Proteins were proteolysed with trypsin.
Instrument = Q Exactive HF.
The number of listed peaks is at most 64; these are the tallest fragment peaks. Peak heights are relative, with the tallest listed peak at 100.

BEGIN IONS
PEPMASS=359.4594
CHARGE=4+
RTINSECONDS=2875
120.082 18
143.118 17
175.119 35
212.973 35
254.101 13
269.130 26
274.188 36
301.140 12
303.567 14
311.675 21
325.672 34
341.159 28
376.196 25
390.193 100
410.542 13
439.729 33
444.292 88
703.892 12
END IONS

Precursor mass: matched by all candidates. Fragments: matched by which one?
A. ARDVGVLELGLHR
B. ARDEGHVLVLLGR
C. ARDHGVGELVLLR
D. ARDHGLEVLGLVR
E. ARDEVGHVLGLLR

Answer D: ARDHGLEVLGLVR.

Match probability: 0.99
Matched peaks:
175.119,y1
274.188,y2
444.292,y4
269.130,b5(2+)
325.672,b6(2+)
390.193,b7(2+)
439.729,b8(2+)